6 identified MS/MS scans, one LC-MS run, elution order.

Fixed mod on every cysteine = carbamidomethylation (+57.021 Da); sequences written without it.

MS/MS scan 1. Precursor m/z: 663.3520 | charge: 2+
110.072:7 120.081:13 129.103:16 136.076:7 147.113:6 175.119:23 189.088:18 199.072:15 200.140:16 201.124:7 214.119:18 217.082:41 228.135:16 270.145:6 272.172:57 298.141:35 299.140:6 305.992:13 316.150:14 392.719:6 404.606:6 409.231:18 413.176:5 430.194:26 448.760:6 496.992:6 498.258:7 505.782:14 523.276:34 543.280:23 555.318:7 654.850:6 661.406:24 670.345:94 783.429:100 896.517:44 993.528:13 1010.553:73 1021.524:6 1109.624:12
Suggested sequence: DTVNLLFNHPR, probability 99%
Calculated monoisotopic mass: 1324.6888 Da
Backbone bonds with an ion: 9 of 10
Annotation: 110.072 immonium H, 120.081 immonium F, 175.119 y1+, 189.088 a2+, 199.072 b2-H2O+, 200.140 int(NL-CO), 201.124 int(TV), 214.119 int(VN), 217.082 b2+, 228.135 int(NL), 272.172 y2+, 298.141 b3-H2O+, 316.150 b3+, 409.231 y3+, 430.194 b4+, 448.760 y7++, 505.782 y8++, 523.276 y4+, 543.280 b5+, 555.318 y9++, 670.345 y5+, 783.429 y6+, 896.517 y7+, 993.528 y8-NH3+, 1010.553 y8+, 1109.624 y9+

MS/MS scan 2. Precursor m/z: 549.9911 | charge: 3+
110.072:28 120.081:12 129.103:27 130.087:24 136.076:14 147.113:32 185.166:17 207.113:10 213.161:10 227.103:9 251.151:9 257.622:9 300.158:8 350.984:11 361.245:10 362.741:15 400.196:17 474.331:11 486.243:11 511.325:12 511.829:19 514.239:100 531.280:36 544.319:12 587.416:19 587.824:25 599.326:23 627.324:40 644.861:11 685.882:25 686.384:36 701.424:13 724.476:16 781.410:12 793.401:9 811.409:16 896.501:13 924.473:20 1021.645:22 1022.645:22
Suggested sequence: RENNLPSLHLITIK, probability 99%
Calculated monoisotopic mass: 1646.9468 Da
Backbone bonds with an ion: 9 of 13
Annotation: 110.072 immonium H, 129.103 y1-H2O+, 130.087 y1-NH3+, 147.113 y1+, 251.151 int(LH), 257.622 b4++, 361.245 y3+, 362.741 y6++, 400.196 b3+, 474.331 y4+, 486.243 a4+, 511.325 y9++, 514.239 b4+, 531.280 b9++, 544.319 prec-NH3+++, 587.416 y5+, 587.824 b10++, 599.326 a5+, 627.324 b5+, 685.882 b12-H2O++, 686.384 b12-H2O++ isotope, 724.476 y6+, 793.401 b7-H2O+, 811.409 b7+, 1021.645 y9+, 1022.645 y9+ isotope

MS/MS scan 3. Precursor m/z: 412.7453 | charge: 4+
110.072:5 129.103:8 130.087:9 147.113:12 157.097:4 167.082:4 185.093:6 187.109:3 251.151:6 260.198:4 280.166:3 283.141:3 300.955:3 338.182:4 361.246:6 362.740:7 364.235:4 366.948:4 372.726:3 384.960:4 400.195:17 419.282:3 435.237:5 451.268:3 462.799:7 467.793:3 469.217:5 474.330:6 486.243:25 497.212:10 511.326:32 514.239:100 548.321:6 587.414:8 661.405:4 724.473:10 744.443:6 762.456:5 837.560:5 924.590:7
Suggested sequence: RENNLPSLHLITIK, probability 99%
Calculated monoisotopic mass: 1646.9468 Da
Backbone bonds with an ion: 11 of 13
Annotation: 110.072 immonium H, 129.103 y1-H2O+, 130.087 y1-NH3+, 147.113 y1+, 157.097 int(PS-CO), 167.082 int(PS-H2O), 185.093 int(PS), 251.151 int(LH), 260.198 y2+, 338.182 int(SLH), 361.246 y3+, 362.740 y6++, 364.235 int(LHL), 400.195 b3+, 419.282 y7++, 435.237 int(PSLH), 451.268 int(SLHL), 462.799 y8++, 474.330 y4+, 486.243 a4+, 497.212 b4-NH3+, 511.326 y9++, 514.239 b4+, 548.321 int(PSLHL), 587.414 y5+, 661.405 int(PSLHLI), 724.473 y6+, 837.560 y7+, 924.590 y8+

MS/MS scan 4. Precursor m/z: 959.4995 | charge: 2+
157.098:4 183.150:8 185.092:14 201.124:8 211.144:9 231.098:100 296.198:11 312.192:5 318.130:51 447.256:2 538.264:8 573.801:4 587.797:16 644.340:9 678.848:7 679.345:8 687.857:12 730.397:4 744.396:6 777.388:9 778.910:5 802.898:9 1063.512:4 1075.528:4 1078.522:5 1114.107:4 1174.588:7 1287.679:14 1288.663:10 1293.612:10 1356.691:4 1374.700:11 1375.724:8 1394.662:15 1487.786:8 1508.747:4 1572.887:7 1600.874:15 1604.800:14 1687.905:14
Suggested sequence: LSLPLTTNYRDNVISPD, probability 99%
Calculated monoisotopic mass: 1916.9844 Da
Backbone bonds with an ion: 8 of 16
Annotation: 157.098 int(SP-CO), 183.150 int(LP-CO), 185.092 int(SP), 201.124 b2+, 211.144 int(LP), 231.098 y2+, 296.198 b3-H2O+, 312.192 int(PLT), 318.130 y3+, 744.396 b13++, 802.898 y14++, 1078.522 y9+, 1293.612 y11+, 1394.662 y12+, 1487.786 b13+, 1572.887 a14+, 1600.874 b14+, 1604.800 y14+, 1687.905 b15+

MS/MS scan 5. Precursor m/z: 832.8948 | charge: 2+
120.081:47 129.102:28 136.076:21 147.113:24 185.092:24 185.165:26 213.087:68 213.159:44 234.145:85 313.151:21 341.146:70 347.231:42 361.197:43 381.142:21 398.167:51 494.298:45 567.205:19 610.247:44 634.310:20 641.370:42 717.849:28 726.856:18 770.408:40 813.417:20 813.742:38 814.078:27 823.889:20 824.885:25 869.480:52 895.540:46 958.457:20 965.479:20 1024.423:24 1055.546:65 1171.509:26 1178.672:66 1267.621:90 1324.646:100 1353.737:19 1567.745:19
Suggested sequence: PDQGPN(deam)GEVEFFLSK, probability 99%
Calculated monoisotopic mass: 1663.7730 Da
Backbone bonds with an ion: 12 of 14
Annotation: 120.081 immonium F, 129.102 y1-H2O+, 147.113 y1+, 185.092 a2+, 213.087 b2+, 234.145 y2+, 313.151 a3+, 341.146 b3+, 347.231 y3+, 381.142 b4-NH3+, 398.167 b4+, 494.298 y4+, 610.247 b6+, 634.310 y11++, 641.370 y5+, 717.849 y13-H2O++, 726.856 y13++, 770.408 y6+, 823.889 prec-H2O++, 869.480 y7+, 1024.423 b10+, 1055.546 y9+, 1267.621 y11+, 1324.646 y12+, 1567.745 y14+

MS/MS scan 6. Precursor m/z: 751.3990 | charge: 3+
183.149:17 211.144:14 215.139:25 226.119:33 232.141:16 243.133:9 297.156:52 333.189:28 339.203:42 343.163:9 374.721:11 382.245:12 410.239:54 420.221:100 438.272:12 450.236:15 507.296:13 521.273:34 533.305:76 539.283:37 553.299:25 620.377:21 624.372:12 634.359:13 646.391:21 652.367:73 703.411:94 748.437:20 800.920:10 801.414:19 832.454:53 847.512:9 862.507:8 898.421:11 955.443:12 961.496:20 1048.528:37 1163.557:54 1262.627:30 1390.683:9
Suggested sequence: Q(deam)LPQALPIQVDSEEGLLSTGR, probability 95%
Calculated monoisotopic mass: 2251.1696 Da
Backbone bonds with an ion: 15 of 20
Annotation: 183.149 int(LP-CO), 211.144 int(LP), 215.139 a2+, 226.119 int(PQ), 232.141 y2+, 243.133 b2+, 297.156 int(PQA), 333.189 y3+, 339.203 int(LPQ), 343.163 int(QVD), 410.239 int(LPQA), 420.221 y4+, 438.272 int(PIQV), 450.236 b4-H2O+, 507.296 int(PQALP), 521.273 b5-H2O+, 533.305 y5+, 539.283 b5+, 553.299 int(PIQVD), 620.377 int(PQALPI), 624.372 a6+, 634.359 b6-H2O+, 646.391 y6+, 652.367 b6+, 703.411 y7+, 800.920 y15++, 832.454 y8+, 862.507 b8+, 961.496 y9+, 1048.528 y10+, 1163.557 y11+, 1262.627 y12+, 1390.683 y13+

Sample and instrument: The sample was taken from Homo sapiens. Fragmentation mode: HCD.